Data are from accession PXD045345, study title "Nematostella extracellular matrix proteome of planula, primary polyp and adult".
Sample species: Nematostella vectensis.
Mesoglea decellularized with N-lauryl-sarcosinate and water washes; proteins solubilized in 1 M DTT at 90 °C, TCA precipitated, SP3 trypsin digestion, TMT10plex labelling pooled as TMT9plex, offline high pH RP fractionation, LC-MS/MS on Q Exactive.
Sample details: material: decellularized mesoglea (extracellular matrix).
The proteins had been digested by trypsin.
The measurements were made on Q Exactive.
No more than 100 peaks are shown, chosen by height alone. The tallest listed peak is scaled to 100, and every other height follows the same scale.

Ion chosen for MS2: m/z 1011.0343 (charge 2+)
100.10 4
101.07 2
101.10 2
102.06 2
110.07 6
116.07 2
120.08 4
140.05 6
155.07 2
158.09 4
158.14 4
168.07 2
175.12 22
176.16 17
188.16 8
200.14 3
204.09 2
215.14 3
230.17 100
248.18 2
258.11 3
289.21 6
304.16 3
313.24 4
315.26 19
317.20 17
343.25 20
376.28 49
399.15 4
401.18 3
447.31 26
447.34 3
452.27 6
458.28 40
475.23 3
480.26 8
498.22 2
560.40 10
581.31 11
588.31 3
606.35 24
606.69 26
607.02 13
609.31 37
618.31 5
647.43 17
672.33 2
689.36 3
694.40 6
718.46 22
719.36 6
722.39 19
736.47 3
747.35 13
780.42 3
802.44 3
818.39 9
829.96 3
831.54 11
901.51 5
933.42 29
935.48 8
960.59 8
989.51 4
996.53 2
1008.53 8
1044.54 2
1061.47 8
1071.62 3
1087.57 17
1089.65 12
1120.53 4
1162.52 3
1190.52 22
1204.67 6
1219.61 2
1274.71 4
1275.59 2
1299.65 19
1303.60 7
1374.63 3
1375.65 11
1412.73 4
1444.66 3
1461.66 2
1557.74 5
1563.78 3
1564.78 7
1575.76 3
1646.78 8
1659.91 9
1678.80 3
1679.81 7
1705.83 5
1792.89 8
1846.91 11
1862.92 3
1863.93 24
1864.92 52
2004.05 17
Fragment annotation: 376.28 [y1]; 447.31 [y2]; 560.40 [y3]; 647.43 [y4]; 718.46 [y5]; 831.54 [y6]; 960.59 [y7]; 1274.71 [y10]; 1563.78 [y12]; 1678.80 [y13]; 343.25 [b1]; 458.28 [b2]; 618.31 [b3]; 747.35 [b4]; 818.39 [b5]; 933.42 [b6]; 1061.47 [b7]; 1190.52 [b8]; 1303.60 [b9]; 1374.63 [b10]; 1461.66 [b11]; 1071.62 [y8-NH3]; 1557.74 [b12-NH3]; 315.26 [a1]; 719.36 [a4]; 1162.52 [a8]; 101.07 [immonium Q]; 102.06 [immonium E]; 230.17 [whole tag]
Candidate: (tmt)-IDC(cam)EADQEIASLAK(tmt) 99%
Modified residues: a TMT 6/10/11-plex tag on the N-terminus, carbamidomethylation on C3 and a TMT 6/10/11-plex tag on K14
Molecular formula: C80[13C]8H147N19[15N]2O30S
Calculated mass: 2020.0553 Da
Precursor error: -0.6 ppm
Cleavages seen: 13 of 13
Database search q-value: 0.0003
Observed mass: 2020.054 Da
Stretches of unproven order: none